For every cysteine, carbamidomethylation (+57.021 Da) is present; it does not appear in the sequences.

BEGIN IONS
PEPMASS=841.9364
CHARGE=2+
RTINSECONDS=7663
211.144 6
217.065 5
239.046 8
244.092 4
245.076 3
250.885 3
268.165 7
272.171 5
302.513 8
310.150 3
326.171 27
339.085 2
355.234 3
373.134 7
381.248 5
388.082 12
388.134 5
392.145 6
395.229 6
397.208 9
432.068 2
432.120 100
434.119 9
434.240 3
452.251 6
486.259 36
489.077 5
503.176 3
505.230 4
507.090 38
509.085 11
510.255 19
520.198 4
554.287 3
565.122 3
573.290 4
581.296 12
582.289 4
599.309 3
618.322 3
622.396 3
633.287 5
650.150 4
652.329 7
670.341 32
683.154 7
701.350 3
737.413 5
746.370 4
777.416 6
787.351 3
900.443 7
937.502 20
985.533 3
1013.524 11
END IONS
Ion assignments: int PGI at 268.165, int PLD at 326.171, b3 at 355.234, int QDE at 373.134, int DEF at 392.145, int IPSP at 395.229, int PLDA at 397.208, b4-H2O at 452.251, y5 at 486.259, int PSPLD at 510.255, y6 at 573.290, b5-H2O at 581.296, b5 at 599.309, y7-H2O at 652.329, y7 at 670.341, b6 at 746.370, b8 at 900.443, y10 at 937.502, a9 at 985.533, b9 at 1013.524
Proposed peptides: {"LLQDEFPGIPSPLDAA": "90%"}
Mods: none
Molecular formula: C77H119N17O25
Calculated monoisotopic mass: 1681.8563 Da
Precursor error: +1.2 ppm
Intensity explained: 43%
Bond coverage: 7 of 15
From protein: Hemopexin (HPX, P02790)
Neutral mass: 1681.858 Da
Residues the ladder does not order: L1-Q3, D4-E5, P7-G8, P12-A16

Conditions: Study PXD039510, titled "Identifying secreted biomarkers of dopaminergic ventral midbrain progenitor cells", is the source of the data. The biological source of the sample is Homo sapiens. Sample details: method: label-free LC-MS/MS, Q Exactive HF-X. Peptides were produced with trypsin as the protease. Fragmentation was carried out by HCD.